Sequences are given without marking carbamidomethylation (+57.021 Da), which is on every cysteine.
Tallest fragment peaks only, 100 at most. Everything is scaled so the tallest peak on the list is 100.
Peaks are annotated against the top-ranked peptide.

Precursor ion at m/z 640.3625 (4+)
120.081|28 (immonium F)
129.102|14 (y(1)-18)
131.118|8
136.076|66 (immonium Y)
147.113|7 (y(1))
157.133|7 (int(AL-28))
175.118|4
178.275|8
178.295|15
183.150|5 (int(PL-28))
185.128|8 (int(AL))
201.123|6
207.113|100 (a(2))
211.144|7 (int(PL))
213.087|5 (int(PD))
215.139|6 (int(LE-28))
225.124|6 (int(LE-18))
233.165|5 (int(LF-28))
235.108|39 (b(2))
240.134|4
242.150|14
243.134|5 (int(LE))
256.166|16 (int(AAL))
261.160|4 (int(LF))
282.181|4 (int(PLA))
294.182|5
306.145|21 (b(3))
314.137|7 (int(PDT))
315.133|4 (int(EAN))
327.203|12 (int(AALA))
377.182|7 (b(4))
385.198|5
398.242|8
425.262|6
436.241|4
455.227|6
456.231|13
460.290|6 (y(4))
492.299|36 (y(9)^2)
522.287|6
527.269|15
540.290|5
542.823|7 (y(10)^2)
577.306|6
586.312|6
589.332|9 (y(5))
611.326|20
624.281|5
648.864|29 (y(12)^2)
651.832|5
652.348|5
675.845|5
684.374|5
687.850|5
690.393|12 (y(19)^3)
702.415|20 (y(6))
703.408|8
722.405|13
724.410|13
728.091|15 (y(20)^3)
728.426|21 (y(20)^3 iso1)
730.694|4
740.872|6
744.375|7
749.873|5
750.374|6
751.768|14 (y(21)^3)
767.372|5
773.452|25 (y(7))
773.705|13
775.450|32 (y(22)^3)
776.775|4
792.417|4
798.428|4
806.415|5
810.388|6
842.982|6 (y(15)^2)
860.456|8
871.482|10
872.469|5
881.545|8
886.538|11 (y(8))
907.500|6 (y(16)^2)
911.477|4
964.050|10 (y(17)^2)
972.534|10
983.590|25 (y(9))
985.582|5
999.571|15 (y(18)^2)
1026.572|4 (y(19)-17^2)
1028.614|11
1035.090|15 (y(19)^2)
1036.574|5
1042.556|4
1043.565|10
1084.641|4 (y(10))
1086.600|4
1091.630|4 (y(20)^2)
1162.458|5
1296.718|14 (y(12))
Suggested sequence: AYAALAALEKLFPDTPLALEANKK, probability 99%
Chemical formula: C119H192N28O34
Precursor error: +2.1 ppm
Share of listed intensity explained: 65%
Organism: Mus musculus
Order not fixed by the main ion series: A1-Y2, K10-F12, P13-D14, A21-K23
Probably co-isolated: LQEGYDHSYYFIATFIADHIR (4+), giving y(1) (175.118); b(2) (242.150); y(3) (425.262); y(4) (540.290); y(5) (611.326); y(6) (724.410); y(7) (871.482); y(8) (972.534); y(9) (1043.565)

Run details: This sample is of Mus musculus origin. Conditions of this sample: material: chromatoid body from testis; genotype: Smg6 germ-cell conditional knockout (Ngn3-Cre); extract: DDX4 immunoprecipitation (chromatoid body isolation). Proteins were digested with trypsin. Instrument: LTQ Orbitrap Elite (fragmentation by HCD).